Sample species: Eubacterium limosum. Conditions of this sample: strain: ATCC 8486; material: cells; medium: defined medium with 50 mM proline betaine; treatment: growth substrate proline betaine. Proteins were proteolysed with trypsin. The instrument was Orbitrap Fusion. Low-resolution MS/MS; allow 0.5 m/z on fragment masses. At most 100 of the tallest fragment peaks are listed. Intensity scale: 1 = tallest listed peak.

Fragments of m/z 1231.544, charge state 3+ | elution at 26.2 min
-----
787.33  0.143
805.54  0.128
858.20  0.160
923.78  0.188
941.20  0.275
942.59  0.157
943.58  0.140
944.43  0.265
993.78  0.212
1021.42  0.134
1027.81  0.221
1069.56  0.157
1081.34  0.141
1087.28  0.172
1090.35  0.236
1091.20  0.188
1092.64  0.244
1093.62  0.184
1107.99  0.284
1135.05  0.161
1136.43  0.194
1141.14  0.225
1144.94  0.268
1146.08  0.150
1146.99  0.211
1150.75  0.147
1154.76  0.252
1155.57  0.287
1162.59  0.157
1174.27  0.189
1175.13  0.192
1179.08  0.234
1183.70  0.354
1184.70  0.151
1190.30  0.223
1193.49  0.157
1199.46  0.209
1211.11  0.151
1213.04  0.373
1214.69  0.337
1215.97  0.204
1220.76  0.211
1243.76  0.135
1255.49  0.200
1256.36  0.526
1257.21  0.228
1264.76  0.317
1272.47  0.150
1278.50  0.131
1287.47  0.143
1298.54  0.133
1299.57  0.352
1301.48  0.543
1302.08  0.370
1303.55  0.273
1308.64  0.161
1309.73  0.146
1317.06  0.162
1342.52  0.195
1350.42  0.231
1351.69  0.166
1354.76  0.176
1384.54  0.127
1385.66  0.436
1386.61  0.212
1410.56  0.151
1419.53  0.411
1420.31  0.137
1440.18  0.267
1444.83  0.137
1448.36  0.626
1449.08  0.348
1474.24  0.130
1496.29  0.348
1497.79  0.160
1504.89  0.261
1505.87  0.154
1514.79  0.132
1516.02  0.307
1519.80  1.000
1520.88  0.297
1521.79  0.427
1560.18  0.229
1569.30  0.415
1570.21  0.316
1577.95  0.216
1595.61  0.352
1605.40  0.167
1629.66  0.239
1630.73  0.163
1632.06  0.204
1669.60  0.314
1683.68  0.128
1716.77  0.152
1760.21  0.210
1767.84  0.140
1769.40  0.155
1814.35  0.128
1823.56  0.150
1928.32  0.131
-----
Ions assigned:
| m/z | ion |
|---|---|
| 805.54 | y_7 |
| 993.78 | b_10 |
| 1087.28 | y_18 2+ |
| 1090.35 | b_21 2+ |
| 1092.64 | b_11 |
| 1093.62 | b_11 iso1 |
| 1154.76 | b_22 2+ |
| 1183.70 | y_10 |
| 1184.70 | y_10 iso1 |
| 1220.76 | b_13 |
| 1298.54 | y_11 |
| 1301.48 | y_23 2+ |
| 1385.66 | y_12 |
| 1386.61 | y_12 iso1 |
| 1419.53 | y_25 2+ |
| 1444.83 | b_27 2+ |
| 1514.79 | y_13 |
| 1595.61 | b_30 2+ |
| 1629.66 | y_14 |
| 1630.73 | y_14 iso1 |
| 1760.21 | b_33 2+ |
| 1767.84 | y_32 2+ |
Best hit: SAVVEAEIGHVGAGENYENHDESDSQYTTVEEAR (prob. 99%)
Calculated monoisotopic mass: 3691.6146 Da
Cleavages seen: 14 of 33
Source protein: Fructose-bisphosphate aldolase (B2M23_02800, A0AAC9QS01)
Location: 128-161
Protein's organism: Eubacterium limosum
Neutral mass: 3691.610 Da
Residues the ladder does not order: S1-A2, V3-G9, G12-A13, G14-N16, Y17-H20, S25-Y27, T28-V30, E31-A33